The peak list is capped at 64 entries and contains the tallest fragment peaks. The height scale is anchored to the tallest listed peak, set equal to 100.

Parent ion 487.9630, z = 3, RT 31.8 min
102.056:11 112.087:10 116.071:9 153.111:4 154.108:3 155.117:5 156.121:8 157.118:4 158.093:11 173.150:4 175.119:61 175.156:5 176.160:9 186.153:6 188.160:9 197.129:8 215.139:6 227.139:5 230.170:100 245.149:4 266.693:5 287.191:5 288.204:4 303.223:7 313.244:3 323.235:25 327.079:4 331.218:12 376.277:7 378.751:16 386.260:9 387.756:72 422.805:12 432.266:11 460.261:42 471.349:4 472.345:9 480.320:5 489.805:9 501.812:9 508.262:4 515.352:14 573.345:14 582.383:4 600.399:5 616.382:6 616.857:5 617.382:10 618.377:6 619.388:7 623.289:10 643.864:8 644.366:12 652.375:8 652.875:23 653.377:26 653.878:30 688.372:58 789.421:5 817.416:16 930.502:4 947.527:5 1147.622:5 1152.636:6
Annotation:
y1 +R 175.119
y2^2 +K[TMT6plex] 266.693
y3^2 +L 323.235
y4^2 +E 387.756
y6^2 +LD 501.812
b1 +[TMT6plex]-T 331.218
b2 +E 460.261
b3 +L 573.345
b4 +D 688.372
b5 +E 817.416
b6 +L 930.502
y1-NH3 158.093
y2-NH3 515.352
y4-H2O^2 378.751
a1 303.223
a2 432.266
a5 789.421
internal LK[TMT6plex] 471.349
imm. E 102.056
imm. R-NH3 112.087
intact tag 230.170
Rank 1: [TMT6plex]-TELDELK[TMT6plex]R (confidence 99%)
PTMs: a TMT 6/10/11-plex tag on the N-terminus and a TMT 6/10/11-plex tag on K7; Explained intensity: 60%; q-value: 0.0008; Source protein: Huntingtin-interacting protein 1 (Hip1, Q8VD75); Position in protein: 435-442; Protein's organism: Mus musculus

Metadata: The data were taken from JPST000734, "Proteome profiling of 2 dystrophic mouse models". Sample organism: Mus musculus. Sample conditions: strain: C57BL/6 background; material: tibialis anterior muscle; health: mixed: healthy and Duchenne muscular dystrophy models; time: 80 weeks of age; multiplexed genotypes: wild type, mdx, mdx52 (3 mice each); fraction: IEF fraction 59. Cleavage enzyme: trypsin. Fragment spectra were generated by HCD and measured on Q Exactive.